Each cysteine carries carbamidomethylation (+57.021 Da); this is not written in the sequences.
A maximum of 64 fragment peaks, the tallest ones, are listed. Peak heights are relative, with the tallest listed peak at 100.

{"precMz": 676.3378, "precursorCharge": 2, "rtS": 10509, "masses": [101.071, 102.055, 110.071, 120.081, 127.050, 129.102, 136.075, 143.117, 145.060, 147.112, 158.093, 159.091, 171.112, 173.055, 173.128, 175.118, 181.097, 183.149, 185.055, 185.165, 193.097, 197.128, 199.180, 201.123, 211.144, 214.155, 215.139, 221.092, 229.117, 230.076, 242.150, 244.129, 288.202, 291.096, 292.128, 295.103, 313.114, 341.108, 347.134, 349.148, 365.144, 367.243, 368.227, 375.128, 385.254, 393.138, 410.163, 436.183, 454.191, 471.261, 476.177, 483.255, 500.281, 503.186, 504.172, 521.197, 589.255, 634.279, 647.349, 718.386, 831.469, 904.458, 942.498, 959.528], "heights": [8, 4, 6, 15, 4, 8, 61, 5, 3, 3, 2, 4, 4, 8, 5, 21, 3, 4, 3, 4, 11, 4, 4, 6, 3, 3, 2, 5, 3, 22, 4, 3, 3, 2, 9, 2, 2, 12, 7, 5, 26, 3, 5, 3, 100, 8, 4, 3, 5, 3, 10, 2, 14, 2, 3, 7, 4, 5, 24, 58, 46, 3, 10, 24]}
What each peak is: 175.12 -> y1+ +R | 288.20 -> y2+ +I | 385.25 -> y3+ +P | 500.28 -> y4+ +D | 647.35 -> y5+ +F | 718.39 -> y6+ +A | 831.47 -> y7+ +L | 959.53 -> y8+ +Q | 173.06 -> b2+ +N[Deamidated]G | 230.08 -> b3+ +G | 393.14 -> b4+ +Y | 521.20 -> b5+ +Q | 634.28 -> b6+ +L | 158.09 -> y1-NH3+ | 367.24 -> y3-H2O+ | 368.23 -> y3-NH3+ | 483.26 -> y4-NH3+ | 942.50 -> y8-NH3+ | 471.26 -> y8-H2O++ | 375.13 -> b4-H2O+ | 503.19 -> b5-H2O+ | 504.17 -> b5-NH3+ | 145.06 -> a2+ | 365.14 -> a4+ | 183.15 -> internal PI-CO | 193.10 -> internal GY-CO | 211.14 -> internal PI | 214.16 -> internal QL-CO | 221.09 -> internal GY | 242.15 -> internal QL | 292.13 -> internal YQ | 349.15 -> internal GYQ | 101.07 -> immonium Q | 120.08 -> immonium F | 136.08 -> immonium Y
Best candidate: N[Deamidated]GGYQLAFDPIR, 99%
Modifications: deamidation on N1 | Chemical formula: C61H90N16O19 | Calculated mass: 1350.6568 Da | Precursor mass error: +3.1 ppm | Matched intensity: 81% | Cleavages seen: 10 of 11 | Neutral mass: 1350.661 Da | Order taken from the database: N1-G2

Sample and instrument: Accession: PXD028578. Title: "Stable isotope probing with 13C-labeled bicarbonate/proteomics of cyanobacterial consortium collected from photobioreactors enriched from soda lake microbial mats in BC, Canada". Experimental condition: organism: cyanobacterial consortium (Candidatus Phormidium alkaliphilum with heterotrophic bacteria); material: cell pellet; treatment: 13C-bicarbonate (2% 13C); setting: stirred photobioreactor, 16:8 h light:dark. The proteins had been digested by trypsin. Peptides were fragmented with HCD and the spectra were recorded on Q Exactive.